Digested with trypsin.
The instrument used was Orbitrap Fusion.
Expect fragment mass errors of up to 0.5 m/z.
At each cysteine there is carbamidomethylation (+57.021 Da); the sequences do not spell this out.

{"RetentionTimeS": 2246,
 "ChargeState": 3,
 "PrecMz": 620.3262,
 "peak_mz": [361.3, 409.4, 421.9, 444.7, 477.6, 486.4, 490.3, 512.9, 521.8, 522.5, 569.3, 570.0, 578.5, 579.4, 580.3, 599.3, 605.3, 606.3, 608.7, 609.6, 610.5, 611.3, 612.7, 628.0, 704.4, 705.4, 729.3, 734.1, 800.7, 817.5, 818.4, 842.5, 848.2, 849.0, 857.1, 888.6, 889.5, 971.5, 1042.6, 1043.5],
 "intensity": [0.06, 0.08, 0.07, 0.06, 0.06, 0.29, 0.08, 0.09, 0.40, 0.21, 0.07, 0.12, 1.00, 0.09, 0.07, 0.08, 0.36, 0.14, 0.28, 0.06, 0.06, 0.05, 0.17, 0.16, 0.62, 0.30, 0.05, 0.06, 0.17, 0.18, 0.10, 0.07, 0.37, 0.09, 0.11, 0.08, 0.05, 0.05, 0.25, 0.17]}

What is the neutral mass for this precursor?
The neutral mass is 1857.957 Da, from (m/z − 1.00728) × 3.

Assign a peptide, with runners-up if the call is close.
{"QLTQEEIEAIVDETIK": "firm, 99%"}

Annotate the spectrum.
{"b10++": 578.5, "y6+": 704.4, "b9++": 521.8, "b15-H2O++": 848.2, "y5+": 605.3, "y6+ isotope": 705.4, "b8++": 486.4, "b9+": 1042.6, "y7+": 817.5, "b9+ isotope": 1043.5, "b14++ or y14-H2O++": 800.7, "b11++": 628.0, "y5+ isotope": 606.3, "b15++ or y15-H2O++": 857.1, "y7+ isotope": 818.4, "b9-H2O++": 512.9, "y8+": 888.6, "y4+": 490.3, "y7++": 409.4, "b7+": 842.5, "b10-H2O++": 569.3, "y3+": 361.3, "y8++": 444.7, "b8+": 971.5, "b6+": 729.3, "y8+ isotope": 889.5}

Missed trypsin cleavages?
No missed sites.

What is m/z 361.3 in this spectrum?
You are looking at y3+ at m/z 361.3, which corresponds to the last 3 residues (TIK), charge 1+.